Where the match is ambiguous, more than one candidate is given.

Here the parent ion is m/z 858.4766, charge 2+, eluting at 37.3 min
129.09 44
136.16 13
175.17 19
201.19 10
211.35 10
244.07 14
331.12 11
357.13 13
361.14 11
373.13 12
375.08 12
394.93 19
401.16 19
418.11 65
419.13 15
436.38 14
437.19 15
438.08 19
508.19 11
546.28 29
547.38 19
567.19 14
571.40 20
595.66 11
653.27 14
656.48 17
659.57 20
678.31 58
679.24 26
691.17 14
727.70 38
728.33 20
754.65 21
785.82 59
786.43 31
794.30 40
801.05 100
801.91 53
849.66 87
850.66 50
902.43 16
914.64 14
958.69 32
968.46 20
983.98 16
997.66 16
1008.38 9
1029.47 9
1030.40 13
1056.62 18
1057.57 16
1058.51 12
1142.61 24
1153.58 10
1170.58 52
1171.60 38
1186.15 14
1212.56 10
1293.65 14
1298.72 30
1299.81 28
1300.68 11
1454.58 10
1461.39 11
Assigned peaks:
- y1-18, 129.09
- y2-18, 244.07
- y3, 361.14
- a3, 375.08
- y4-17, 401.16
- y4, 418.11
- y4 isotope, 419.13
- y5, 546.28
- y6, 659.57
- b13^2, 678.31
- y15^2, 801.05
- p-18^2, 849.66
- y9, 914.64
- y10-17, 968.46
- a11, 1142.61
- b11-17, 1153.58
- b11, 1170.58
- b11 isotope, 1171.60
- b12, 1298.72
- b12 isotope, 1299.81
- b14, 1454.58
Sequence: DMRQTVAVGVIKGVDK, probability 98%
Modified residues: none
Calculated mass: 1714.9400 Da
Error: -0.8 ppm
Share of listed intensity explained: 46%
Cleavages seen: 7 of 15
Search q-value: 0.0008
Residues whose order the peaks leave open: M2-A7, V8-V10, D15-K16

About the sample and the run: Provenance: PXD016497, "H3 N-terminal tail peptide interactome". Organism of origin: Xenopus laevis. The study asks why the histone variant H3.3, and in particular its serine 31, is required for Xenopus gastrulation. Biotinylated H3.3 N-terminal tail peptides (wild type, S31A, phospho-mimic S31D) were used as baits in pull-downs from interphase or mitotic Xenopus egg extracts to identify proteins attracted or repelled by the S31 change. Conditions of this sample: material: egg extract; extract: biotinylated H3.3 N-terminal tail peptide pull-down, streptavidin beads. Peptides were produced with trypsin as the protease. Fragmentation: HCD; instrument: Orbitrap Fusion. Low-resolution MS/MS; allow 0.5 m/z on fragment masses.